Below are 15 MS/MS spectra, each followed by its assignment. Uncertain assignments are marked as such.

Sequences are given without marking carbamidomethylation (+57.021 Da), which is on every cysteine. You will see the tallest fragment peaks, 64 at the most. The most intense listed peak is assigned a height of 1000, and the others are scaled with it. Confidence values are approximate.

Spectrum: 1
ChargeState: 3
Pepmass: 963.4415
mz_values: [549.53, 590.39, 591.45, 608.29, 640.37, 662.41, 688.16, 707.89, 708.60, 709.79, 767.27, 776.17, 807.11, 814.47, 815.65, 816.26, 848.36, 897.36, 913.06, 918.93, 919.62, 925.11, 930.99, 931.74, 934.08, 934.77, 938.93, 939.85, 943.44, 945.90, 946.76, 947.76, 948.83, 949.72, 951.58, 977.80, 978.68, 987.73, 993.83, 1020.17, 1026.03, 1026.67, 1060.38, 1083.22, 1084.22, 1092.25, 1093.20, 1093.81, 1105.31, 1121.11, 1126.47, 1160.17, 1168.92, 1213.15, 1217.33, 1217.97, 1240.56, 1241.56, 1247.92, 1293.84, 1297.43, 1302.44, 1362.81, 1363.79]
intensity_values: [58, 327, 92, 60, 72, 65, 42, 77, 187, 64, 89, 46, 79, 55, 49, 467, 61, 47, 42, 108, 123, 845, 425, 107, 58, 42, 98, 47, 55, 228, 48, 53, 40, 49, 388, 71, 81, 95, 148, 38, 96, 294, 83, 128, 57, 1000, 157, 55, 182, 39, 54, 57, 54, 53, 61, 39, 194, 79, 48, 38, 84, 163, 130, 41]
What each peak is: 662.41 y6, 848.36 y8 +AD, 1240.56 y11 +YQT, 1302.44 y23 2+, 767.27 b13 2+, 1060.38 y10-NH3, 1026.03 y18-H2O 2+, 1126.47 y21-H3PO4 2+, 608.29 b5-H2O, 776.17 b14-H3PO4 2+, 1362.81 b24-H2O 2+, 816.26 b14-H2O 2+ or b14-NH3 2+, 1083.22 y20-H3PO4 2+ or y19 2+, 930.99 p-H3PO4 3+, 1241.56 y11 13C
Best hit: ERPRSPPTNSLS(ph)MDYQTADSESVLK
Estimated confidence: toss-up
Next best: ERPRS(ph)PPTNSLSMDYQTADSESVLK (long shot); ERPRSPPTNS(ph)LSMDYQTADSESVLK (long shot)
The site of the modification is ambiguous.

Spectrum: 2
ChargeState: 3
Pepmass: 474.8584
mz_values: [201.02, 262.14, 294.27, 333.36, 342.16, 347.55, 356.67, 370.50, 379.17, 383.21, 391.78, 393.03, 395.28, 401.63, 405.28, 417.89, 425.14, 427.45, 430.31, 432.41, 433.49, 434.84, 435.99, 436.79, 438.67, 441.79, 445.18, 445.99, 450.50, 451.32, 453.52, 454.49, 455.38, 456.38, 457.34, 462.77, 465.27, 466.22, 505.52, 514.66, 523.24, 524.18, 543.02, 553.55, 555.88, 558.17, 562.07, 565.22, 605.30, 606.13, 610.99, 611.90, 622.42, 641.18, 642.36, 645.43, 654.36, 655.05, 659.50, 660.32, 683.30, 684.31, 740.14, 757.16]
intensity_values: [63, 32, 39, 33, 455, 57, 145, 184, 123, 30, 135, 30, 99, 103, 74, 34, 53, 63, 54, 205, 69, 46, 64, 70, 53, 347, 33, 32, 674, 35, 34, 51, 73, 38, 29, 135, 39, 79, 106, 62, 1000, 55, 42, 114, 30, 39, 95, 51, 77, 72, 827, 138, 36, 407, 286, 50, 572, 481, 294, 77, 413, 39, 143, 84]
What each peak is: 395.28 y3 +TFK, 466.22 y4 +A, 523.24 y5 +G, 683.30 y6 +C, 342.16 y6 2+, 391.78 y7 2+ +V, 641.18 b6, 740.14 b7 +V, 370.50 b7 2+, 450.50 b8 2+ +C, 514.66 b10 2+ +GA, 565.22 b11 2+ +T, 401.63 b8-H3PO4 2+, 524.18 y5 13C, 684.31 y6 13C
Best hit: VDS(ph)SGDVCGATFK
Estimated confidence: toss-up
Next best: VDSS(ph)GDVCGATFK (toss-up)
The site of the modification is ambiguous.

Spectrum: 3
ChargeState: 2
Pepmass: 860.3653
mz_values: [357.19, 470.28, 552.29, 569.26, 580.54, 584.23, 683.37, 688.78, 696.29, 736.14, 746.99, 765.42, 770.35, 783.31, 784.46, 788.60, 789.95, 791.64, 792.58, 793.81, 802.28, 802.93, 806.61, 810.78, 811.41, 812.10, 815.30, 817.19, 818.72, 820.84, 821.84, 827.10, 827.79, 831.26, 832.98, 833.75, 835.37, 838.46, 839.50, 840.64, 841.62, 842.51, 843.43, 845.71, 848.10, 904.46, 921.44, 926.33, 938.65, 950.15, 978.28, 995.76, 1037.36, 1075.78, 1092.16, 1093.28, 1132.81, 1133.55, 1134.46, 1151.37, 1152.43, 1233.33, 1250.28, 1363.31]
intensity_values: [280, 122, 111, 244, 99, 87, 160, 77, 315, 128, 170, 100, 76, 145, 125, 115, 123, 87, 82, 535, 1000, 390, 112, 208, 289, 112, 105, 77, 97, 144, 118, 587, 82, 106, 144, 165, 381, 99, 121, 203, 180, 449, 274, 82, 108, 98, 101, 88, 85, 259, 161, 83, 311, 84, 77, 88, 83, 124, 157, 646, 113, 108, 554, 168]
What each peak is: 696.29 y6, 950.15 y8 +SS(ph), 1037.36 y9 +S, 1151.37 y10 +N, 1250.28 y11 +V, 746.99 y13 2+ +EI, 357.19 b3 +NLE, 470.28 b4 +I, 569.26 b5 +V, 683.37 b6 +N, 770.35 b7 +S, 552.29 b5-NH3, 839.50 b8-H2O, 926.33 b9-H3PO4, 811.41 p-H3PO4 2+
Best hit: NLEIVNSSS(ph)PSS(ph)PTK
Estimated confidence: toss-up
Next best: NLEIVNSS(ph)SPSS(ph)PTK (long shot); NLEIVNSSS(ph)PS(ph)SPTK (long shot); NLEIVNSSS(ph)PSSPT(ph)K (long shot)
The site of the modification is ambiguous.
From protein: Dof zinc finger protein DOF5.7 (DOF5.7, Q9LSL6)
Protein's organism: Arabidopsis thaliana

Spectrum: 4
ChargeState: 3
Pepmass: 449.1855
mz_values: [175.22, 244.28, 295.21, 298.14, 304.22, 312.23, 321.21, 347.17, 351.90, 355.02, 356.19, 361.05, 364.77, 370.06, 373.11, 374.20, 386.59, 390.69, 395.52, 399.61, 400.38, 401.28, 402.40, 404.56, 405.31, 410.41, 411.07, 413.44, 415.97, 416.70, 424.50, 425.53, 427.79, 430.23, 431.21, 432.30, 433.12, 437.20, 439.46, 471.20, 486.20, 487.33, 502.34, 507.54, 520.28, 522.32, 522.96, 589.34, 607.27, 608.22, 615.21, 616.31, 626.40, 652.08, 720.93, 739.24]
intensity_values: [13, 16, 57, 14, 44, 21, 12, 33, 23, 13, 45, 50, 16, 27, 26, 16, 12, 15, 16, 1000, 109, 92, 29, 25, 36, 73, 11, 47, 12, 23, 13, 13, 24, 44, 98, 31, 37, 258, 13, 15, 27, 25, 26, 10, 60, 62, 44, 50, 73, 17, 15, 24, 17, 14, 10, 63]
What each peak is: 405.31 y3 +TER, 520.28 y4 +D, 607.27 y5 +S, 739.24 b6, 502.34 y4-H2O, 589.34 y5-H2O
Best hit: SHS(ph)FSLSDTER
Estimated confidence: toss-up
Next best: S(ph)HSFSLSDTER (long shot); SHSFS(ph)LSDTER (long shot)
The site of the modification is ambiguous.

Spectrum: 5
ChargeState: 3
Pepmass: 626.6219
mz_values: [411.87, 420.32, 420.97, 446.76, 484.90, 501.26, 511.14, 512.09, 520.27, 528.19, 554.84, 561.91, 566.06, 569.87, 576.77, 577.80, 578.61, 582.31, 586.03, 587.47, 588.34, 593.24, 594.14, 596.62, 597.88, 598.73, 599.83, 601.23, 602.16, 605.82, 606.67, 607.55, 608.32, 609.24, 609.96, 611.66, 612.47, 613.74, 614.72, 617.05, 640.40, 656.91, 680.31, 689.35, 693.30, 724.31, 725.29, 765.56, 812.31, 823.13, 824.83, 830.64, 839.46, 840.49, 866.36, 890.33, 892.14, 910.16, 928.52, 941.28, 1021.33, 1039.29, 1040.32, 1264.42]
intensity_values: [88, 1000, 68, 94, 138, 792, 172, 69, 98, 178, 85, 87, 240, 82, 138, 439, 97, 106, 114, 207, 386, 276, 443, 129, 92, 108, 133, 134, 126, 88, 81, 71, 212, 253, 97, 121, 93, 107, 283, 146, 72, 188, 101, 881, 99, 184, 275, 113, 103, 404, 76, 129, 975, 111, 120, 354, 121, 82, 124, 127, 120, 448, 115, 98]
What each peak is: 501.26 y4, 839.46 y7 +PQL, 420.32 y7 2+, 484.90 y8 2+ +E, 528.19 y9 2+ +S, 577.80 y10 2+ +V, 613.74 y11 2+ +A, 656.91 y12 2+ +S, 566.06 b5, 724.31 b7 +SA, 823.13 b8 +V, 910.16 b9 +S, 1039.29 b10 +E, 1264.42 b12 +PQ, 689.35 b13 2+ +L, 866.36 b16 2+ +PEQ, 812.31 b9-H3PO4, 640.40 b13-H3PO4 2+, 725.29 b8-H3PO4 or y6-NH3, 594.14 p-H3PO4 3+, 840.49 y7 13C, 1040.32 b10 13C
Best hit: SDS(ph)PVSAVSEPQLPEQK
Estimated confidence: very likely
Next best: S(ph)DSPVSAVSEPQLPEQK (long shot)
The site of the modification is ambiguous.
Modifications: phosphorylation on S3
Precursor error: -0.9 ppm
Bonds covered: 9 of 16
Residues whose order the peaks leave open: S1-V5, P11-Q12, P14-Q16

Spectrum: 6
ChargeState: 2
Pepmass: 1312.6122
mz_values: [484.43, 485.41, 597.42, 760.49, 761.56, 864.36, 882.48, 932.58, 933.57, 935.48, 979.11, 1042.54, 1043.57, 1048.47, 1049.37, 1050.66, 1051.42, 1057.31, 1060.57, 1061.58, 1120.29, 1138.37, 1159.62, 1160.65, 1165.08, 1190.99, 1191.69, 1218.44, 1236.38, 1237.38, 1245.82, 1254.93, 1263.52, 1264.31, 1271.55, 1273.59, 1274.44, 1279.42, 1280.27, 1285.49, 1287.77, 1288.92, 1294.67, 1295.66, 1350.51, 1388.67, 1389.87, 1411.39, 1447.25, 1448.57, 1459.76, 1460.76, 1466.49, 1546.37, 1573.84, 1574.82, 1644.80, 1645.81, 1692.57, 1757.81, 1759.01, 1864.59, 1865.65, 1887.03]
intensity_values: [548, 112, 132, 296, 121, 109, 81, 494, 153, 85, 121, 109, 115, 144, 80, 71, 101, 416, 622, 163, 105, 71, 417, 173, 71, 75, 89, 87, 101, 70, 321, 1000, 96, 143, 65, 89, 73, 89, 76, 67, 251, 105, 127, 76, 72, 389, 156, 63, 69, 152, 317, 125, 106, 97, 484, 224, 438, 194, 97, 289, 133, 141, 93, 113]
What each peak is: 484.43 y4, 597.42 y5 +L, 760.49 y6 +Y, 932.58 y8 +GD, 1060.57 y9 +Q, 1159.62 y10 +V, 1287.77 y11 +Q, 1388.67 y12 +T, 1459.76 y13 +A, 1573.84 y14 +N, 1644.80 y15 +A, 1757.81 y16 +L, 1887.03 y17 +E, 1057.31 y19 2+ +PE, 1190.99 y21 2+ +ST(ph), 1051.42 b10, 1236.38 b12 +NA, 1692.57 b16, 1864.59 b18 +GD, 1042.54 y9-H2O, 1043.57 y9-NH3, 882.48 b9-H3PO4, 1138.37 b12-H3PO4, 1218.44 b12-H2O, 1448.57 b14-NH3, 1466.49 b15-H3PO4, 1263.52 p-H3PO4 2+, 485.41 y4 13C, 761.56 y6 13C, 933.57 y8 13C, 1061.58 y9 13C, 1160.65 y10 13C, 1237.38 b12 13C, 1288.92 y11 13C, 1389.87 y12 13C, 1460.76 y13 13C, 1574.82 y14 13C, 1645.81 y15 13C, 1865.65 b18 13C
Best hit: AGDST(ph)PEELANATQVQGDYLPIVR
Estimated confidence: toss-up
Next best: AGDS(ph)TPEELANATQVQGDYLPIVR (long shot)
The site of the modification is ambiguous.

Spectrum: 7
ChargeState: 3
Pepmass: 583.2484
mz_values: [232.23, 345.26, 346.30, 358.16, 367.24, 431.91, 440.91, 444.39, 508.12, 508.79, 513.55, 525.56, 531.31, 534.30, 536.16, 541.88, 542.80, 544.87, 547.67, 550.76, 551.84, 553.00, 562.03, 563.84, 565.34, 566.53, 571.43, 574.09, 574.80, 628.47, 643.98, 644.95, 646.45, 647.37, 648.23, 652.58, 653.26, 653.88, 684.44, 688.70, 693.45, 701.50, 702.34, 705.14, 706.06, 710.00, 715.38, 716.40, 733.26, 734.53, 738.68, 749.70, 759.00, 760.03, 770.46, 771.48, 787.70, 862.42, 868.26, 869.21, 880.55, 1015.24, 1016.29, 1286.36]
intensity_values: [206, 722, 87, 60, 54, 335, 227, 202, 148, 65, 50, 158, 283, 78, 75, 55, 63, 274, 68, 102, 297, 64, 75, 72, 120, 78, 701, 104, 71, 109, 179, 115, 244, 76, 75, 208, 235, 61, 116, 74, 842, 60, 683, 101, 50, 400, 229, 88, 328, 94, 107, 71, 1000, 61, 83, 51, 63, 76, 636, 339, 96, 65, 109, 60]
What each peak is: 232.23 y2 +GR, 345.26 y3 +L, 444.39 y4 +V, 531.31 y5 +S, 646.45 y6 +D, 733.26 y7 +S, 367.24 y7 2+, 880.55 y8 +F, 440.91 y8 2+, 705.14 b6, 868.26 b7 +Y, 1015.24 b8 +F, 508.12 b8 2+, 551.84 b9 2+ +S, 652.58 b11 2+ +DS, 702.34 b12 2+ +V, 759.00 b13 2+ +L, 787.70 b14 2+ +G, 628.47 y6-H2O, 715.38 y7-H2O, 862.42 y8-H2O, 431.91 y8-H2O 2+, 541.88 y10-H2O 2+, 770.46 b7-H3PO4, 643.98 b11-H2O 2+, 693.45 b12-H2O 2+, 710.00 b13-H3PO4 2+, 738.68 b14-H3PO4 2+, 647.37 y6 13C, 706.06 b6 13C, 716.40 y7-H2O 13C, 771.48 b7-H3PO4 13C, 869.21 b7 13C
Best hit: HLS(ph)DDGYFSDSVLGR
Estimated confidence: near certain
Modifications: phosphorylation on S3
Precursor error: -1.0 ppm
Bonds covered: 9 of 14
Residues whose order the peaks leave open: H1-G6

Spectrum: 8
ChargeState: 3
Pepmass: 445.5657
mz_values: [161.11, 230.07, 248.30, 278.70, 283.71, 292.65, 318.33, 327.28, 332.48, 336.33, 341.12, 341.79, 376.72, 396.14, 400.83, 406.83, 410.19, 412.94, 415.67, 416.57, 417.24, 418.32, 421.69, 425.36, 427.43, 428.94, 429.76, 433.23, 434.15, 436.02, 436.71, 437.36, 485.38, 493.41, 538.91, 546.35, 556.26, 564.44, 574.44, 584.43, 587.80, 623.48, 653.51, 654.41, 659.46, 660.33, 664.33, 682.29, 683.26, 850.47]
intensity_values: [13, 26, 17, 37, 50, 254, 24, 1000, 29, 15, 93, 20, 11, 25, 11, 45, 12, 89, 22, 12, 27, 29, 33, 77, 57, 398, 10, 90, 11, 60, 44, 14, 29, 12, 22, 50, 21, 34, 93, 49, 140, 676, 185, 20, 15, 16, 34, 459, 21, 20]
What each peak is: 485.38 y5, 556.26 y6 +A, 278.70 y6 2+, 653.51 y7 +P, 327.28 y7 2+, 546.35 y11 2+, 682.29 b6, 850.47 b8 +PA, 587.80 b11 2+ +KPV, 623.48 b12 2+ +A, 584.43 b6-H3PO4, 664.33 b6-H2O, 292.65 b6-H3PO4 2+, 341.12 b7-H3PO4 2+, 538.91 b11-H3PO4 2+, 574.44 b12-H3PO4 2+, 412.94 p-H3PO4 3+, 654.41 y7 13C, 683.26 b6 13C
Best hit: SRLS(ph)SAPAKPVAA
Estimated confidence: likely
Next best: SRLSS(ph)APAKPVAA (long shot); S(ph)RLSSAPAKPVAA (long shot)
The site of the modification is ambiguous.

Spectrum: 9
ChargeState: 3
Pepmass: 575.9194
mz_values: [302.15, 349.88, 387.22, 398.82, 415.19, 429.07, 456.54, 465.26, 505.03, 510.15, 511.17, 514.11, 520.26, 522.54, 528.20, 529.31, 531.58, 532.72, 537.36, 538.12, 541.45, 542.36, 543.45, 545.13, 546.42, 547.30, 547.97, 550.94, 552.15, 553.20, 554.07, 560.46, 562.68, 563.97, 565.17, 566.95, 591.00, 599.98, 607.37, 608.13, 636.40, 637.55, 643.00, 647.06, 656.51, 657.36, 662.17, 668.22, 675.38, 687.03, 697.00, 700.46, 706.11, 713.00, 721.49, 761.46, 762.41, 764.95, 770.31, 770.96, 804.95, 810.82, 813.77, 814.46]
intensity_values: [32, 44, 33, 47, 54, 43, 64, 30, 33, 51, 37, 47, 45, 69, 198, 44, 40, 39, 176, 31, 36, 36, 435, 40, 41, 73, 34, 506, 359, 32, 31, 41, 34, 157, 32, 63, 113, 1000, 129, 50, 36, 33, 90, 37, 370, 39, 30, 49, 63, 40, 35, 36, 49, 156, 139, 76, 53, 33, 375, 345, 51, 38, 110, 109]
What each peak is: 599.98 y11 2+, 656.51 y12 2+ +L, 713.00 y13 2+ +L, 770.31 y14 2+ +D, 813.77 y15 2+ +S, 302.15 b3 +VSD, 415.19 b4 +L, 528.20 b5 +L, 700.46 b7 +GD, 550.94 y11-H3PO4 2+, 591.00 y11-H2O 2+, 607.37 y12-H3PO4 2+, 721.49 y14-H3PO4 2+, 543.45 p-H3PO4 3+, 529.31 b5 13C
Best hit: VSDLLGDDDS(ph)PSRGGR
Estimated confidence: likely
Next best: VSDLLGDDDSPS(ph)RGGR (long shot)
The site of the modification is ambiguous.

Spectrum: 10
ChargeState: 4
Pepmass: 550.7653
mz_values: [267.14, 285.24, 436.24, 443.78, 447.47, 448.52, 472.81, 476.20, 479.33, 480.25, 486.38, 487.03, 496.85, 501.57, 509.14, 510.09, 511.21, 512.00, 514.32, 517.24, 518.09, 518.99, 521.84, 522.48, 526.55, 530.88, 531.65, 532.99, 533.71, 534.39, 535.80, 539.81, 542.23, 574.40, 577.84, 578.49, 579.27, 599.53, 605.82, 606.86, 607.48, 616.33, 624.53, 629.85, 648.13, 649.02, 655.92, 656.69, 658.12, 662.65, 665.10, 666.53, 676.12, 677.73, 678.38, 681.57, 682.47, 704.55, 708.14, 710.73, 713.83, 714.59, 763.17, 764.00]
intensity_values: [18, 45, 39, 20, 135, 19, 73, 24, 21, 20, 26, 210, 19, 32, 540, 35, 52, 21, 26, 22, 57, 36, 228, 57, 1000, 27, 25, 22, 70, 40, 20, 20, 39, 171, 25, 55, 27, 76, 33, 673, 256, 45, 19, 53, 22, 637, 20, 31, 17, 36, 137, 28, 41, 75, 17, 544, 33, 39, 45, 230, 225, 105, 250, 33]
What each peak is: 447.47 y8 2+, 665.10 y11 2+ +MHS(ph), 763.17 y13 2+ +PV, 509.14 y13 3+, 606.86 y16 3+ +PPV, 681.57 y18 3+ +GS(ph), 710.73 y19 3+ +S, 521.84 b11-H3PO4 2+, 574.40 y15 3+ or y16-H3PO4 3+, 526.55 p-H3PO4 4+
Best hit: ASGS(ph)PPVPVMHS(ph)PPRPVTVK
Estimated confidence: likely
Next best: AS(ph)GSPPVPVMHS(ph)PPRPVTVK (long shot); ASGS(ph)PPVPVMHSPPRPVT(ph)VK (long shot)
The site of the modification is ambiguous.

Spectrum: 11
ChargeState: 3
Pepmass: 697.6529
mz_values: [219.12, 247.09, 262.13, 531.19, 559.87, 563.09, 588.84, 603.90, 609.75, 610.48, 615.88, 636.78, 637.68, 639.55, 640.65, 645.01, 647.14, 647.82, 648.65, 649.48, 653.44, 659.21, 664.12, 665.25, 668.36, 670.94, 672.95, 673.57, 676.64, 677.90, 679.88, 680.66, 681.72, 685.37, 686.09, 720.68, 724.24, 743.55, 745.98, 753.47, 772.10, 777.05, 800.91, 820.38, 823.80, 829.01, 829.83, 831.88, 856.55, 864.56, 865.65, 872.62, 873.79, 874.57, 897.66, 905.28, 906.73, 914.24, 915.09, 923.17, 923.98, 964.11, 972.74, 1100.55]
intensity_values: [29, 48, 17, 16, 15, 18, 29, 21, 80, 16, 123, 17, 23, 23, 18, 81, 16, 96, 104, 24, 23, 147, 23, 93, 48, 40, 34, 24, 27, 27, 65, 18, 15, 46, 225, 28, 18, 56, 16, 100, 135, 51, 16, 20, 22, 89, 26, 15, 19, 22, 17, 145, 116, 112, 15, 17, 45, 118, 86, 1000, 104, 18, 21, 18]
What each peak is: 1100.55 y9, 743.55 y13 2+, 772.10 y14 2+ +G, 829.01 y15 2+ +N, 872.62 y16 2+ +S, 923.17 y17 2+ +T, 648.65 y18 3+ +V, 247.09 b2 +FV, 645.01 y12-H3PO4 2+, 219.12 a2, 615.88 b13-H3PO4 2+ or y17 3+, 914.24 y17-H2O 2+ or y17-NH3 2+
Best hit: FVTSNGVNGDLGS(ph)PKFEDK
Estimated confidence: near certain
Modifications: phosphorylation on S13
Precursor error: +0.5 ppm
Bonds covered: 7 of 18
Residues whose order the peaks leave open: V7-D10, L11-K19

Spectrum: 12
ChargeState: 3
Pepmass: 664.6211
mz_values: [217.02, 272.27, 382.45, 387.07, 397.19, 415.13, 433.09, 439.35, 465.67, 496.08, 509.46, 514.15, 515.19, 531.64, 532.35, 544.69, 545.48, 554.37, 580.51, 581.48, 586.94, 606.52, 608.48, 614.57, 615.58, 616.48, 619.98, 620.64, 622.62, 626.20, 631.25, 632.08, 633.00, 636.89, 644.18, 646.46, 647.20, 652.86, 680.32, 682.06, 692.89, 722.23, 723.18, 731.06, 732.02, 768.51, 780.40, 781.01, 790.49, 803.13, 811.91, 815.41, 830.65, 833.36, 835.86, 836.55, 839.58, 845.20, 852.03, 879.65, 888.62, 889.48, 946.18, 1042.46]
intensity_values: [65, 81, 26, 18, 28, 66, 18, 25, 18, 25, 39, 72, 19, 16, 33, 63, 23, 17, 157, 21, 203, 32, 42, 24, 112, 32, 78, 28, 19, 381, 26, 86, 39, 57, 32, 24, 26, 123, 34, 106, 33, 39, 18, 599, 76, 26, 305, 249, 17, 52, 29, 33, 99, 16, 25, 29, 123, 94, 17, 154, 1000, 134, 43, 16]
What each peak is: 272.27 y2 +PR, 439.35 y3 +S(ph), 544.69 y9 2+, 580.51 y10 2+ +A, 636.89 y11 2+ +L, 680.32 y12 2+ +S, 731.06 y13 2+ +T, 780.40 y14 2+ +V, 845.20 y15 2+ +E, 888.62 y16 2+ +S, 946.18 y17 2+ +D, 217.02 b2 +TD, 532.35 b5 +SEV, 833.36 b8 +TSL, 615.58 b12 2+, 682.06 y13-H3PO4 2+, 839.58 y16-H3PO4 2+, 879.65 y16-H2O 2+, 415.13 b4-H2O, 514.15 b5-H2O, 815.41 b8-H2O, 811.91 b16-H3PO4 2+, 586.94 y16-H2O 3+ or y16-NH3 3+, 632.08 p-H3PO4 3+, 515.19 b5-H2O 13C
Best hit: TDSEVTSLAASS(ph)PARS(ph)PR
Estimated confidence: very likely
Next best: TDSEVTSLAAS(ph)SPARS(ph)PR (long shot)
The site of the modification is ambiguous.
Modifications: phosphorylation on S12 and phosphorylation on S16
Precursor error: +0.8 ppm
Bonds covered: 12 of 17
Residues whose order the peaks leave open: A10-S12, P13-R15, P17-R18

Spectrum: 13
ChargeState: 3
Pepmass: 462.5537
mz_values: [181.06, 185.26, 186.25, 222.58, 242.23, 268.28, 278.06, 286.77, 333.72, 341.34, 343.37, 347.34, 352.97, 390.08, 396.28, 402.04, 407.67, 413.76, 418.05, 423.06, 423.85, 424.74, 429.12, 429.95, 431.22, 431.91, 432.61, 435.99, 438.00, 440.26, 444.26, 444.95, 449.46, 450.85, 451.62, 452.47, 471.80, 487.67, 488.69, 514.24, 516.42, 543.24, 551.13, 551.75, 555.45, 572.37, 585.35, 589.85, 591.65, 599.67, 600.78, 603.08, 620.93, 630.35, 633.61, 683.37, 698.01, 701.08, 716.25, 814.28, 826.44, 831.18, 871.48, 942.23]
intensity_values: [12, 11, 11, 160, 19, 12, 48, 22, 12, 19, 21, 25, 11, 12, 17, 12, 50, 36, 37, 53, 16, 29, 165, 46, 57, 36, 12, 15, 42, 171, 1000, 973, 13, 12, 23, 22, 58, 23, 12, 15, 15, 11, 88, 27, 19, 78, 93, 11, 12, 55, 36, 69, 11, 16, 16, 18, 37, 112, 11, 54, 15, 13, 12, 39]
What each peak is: 347.34 y3 +ATR, 444.26 y4 +P, 222.58 y4 2+, 572.37 y5 +Q, 286.77 y5 2+, 343.37 y6 2+ +L, 701.08 b6, 814.28 b7 +L, 407.67 b7 2+, 942.23 b8 +Q, 551.13 y10-H3PO4 2+
Best hit: VSS(ph)FEALQPATR
Estimated confidence: likely
Next best: VS(ph)SFEALQPATR (long shot)
The site of the modification is ambiguous.

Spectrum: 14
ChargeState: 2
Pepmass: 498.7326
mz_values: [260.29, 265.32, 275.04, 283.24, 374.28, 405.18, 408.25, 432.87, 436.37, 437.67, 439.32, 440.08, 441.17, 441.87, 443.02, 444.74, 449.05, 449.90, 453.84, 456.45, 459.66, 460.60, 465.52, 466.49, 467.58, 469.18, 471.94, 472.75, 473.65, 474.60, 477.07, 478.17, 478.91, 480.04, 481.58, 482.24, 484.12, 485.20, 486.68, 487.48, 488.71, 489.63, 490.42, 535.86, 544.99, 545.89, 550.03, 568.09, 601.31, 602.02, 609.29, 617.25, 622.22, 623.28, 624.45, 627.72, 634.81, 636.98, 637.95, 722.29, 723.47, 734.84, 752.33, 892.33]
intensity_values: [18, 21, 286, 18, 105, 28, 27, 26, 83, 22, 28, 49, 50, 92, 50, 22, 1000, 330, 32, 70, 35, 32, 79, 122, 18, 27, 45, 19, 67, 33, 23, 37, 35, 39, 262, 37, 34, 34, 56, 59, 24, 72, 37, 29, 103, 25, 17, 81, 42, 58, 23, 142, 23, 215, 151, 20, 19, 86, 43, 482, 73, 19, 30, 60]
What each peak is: 623.28 y5, 722.29 y6 +V, 441.87 y7 2+ +C, 275.04 b2 +NC, 374.28 b3 +V, 439.32 y4-NH3, 752.33 b7-H3PO4, 723.47 y6 13C
Best hit: NCVS(ph)PVIK
Estimated confidence: near certain
Modifications: phosphorylation on S4
Precursor error: -0.5 ppm
Bonds covered: 3 of 7
Residues whose order the peaks leave open: S4-K8

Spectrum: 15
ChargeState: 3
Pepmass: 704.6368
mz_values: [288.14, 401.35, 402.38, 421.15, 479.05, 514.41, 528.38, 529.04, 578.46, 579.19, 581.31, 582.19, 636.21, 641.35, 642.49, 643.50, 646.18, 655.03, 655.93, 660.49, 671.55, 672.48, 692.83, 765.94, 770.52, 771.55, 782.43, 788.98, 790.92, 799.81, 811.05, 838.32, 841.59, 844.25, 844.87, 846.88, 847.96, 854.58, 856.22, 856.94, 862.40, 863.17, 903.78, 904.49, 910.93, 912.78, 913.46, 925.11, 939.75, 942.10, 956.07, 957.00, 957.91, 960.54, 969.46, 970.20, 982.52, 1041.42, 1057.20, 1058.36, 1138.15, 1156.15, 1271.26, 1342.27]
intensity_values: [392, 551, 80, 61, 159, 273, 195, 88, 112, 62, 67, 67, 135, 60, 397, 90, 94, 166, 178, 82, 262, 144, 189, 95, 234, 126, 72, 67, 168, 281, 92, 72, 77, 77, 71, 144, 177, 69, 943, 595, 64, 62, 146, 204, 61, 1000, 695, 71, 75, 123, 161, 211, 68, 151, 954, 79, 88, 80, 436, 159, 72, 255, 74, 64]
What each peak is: 288.14 y2 +LR, 401.35 y3 +I, 514.41 y4 +L, 642.49 y5 +Q, 770.52 y6 +Q, 841.59 y7 +A, 479.05 y8 2+ +D, 528.38 y9 2+ +V, 765.94 y13 2+, 811.05 b7, 942.10 b8 +M, 1057.20 b9 +D, 1271.26 b11 +VD, 636.21 b11 2+, 1342.27 b12 +A, 799.81 b14 2+ +QQ, 856.22 b15 2+ +L, 912.78 b16 2+ +I, 969.46 b17 2+ +L, 844.25 b8-H3PO4, 925.11 b8-NH3, 790.92 b14-H2O 2+, 960.54 b17-H2O 2+, 402.38 y3 13C, 643.50 y5 13C, 771.55 y6 13C, 1058.36 b9 13C
Best hit: DSS(ph)PDDNMDVDAQQLILR
Estimated confidence: likely
Next best: DS(ph)SPDDNMDVDAQQLILR (long shot)
The site of the modification is ambiguous.

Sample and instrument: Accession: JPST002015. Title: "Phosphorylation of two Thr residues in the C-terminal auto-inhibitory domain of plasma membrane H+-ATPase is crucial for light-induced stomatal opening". The biological material was derived from Arabidopsis thaliana. Guard cell protoplasts stopped with TCA; urea lysis, reduction/alkylation, Lys-C/trypsin digestion, phosphopeptide enrichment by HAMMOC (lactic acid-modified titania); nanoLC-MS/MS on C18, LTQ-Orbitrap, DDA top-10. Proteolytic enzyme: trypsin. The instrument in this experiment was LTQ Orbitrap. Fragment masses are of low resolution, good to about 0.5 m/z.